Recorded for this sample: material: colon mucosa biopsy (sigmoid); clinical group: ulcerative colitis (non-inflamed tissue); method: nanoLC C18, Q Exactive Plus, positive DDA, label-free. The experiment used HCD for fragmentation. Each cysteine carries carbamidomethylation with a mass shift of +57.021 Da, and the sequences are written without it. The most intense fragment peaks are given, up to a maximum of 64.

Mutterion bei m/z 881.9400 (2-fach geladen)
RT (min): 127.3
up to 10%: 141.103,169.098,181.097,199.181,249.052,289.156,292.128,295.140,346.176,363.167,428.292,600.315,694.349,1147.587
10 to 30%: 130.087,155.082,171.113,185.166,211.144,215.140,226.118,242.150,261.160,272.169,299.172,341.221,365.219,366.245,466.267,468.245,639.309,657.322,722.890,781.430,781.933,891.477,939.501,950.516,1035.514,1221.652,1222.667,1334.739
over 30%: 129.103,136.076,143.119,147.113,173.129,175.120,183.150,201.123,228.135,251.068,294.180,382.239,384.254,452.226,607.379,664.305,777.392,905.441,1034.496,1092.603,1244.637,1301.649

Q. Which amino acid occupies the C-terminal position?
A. R, arginine.

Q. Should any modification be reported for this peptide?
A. No, none to report.

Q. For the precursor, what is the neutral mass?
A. 1761.865 Da, calculated as (m/z − 1.00728) × 2.

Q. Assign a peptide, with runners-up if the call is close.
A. {"AVAGYGPIEQLPDYNR": "very strong"}

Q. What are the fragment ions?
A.
136.08  Imm-Y
143.12  a2
171.11  b2
175.12  y1
228.14  internal VAG
242.15  b3
292.13  internal AGY
299.17  b4
452.23  y3
468.25  internal PIEQ
664.31  y5
777.39  y6
905.44  y7
1034.50  y8
1147.59  y9
1244.64  y10
1301.65  y11

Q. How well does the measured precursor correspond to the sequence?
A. theoretical_mz=881.9416; error=-1.8 ppm.

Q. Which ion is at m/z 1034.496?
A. m/z: 1034.496 | Ion: y8 | Description: the last 8 residues (EQLPDYNR), charge 1+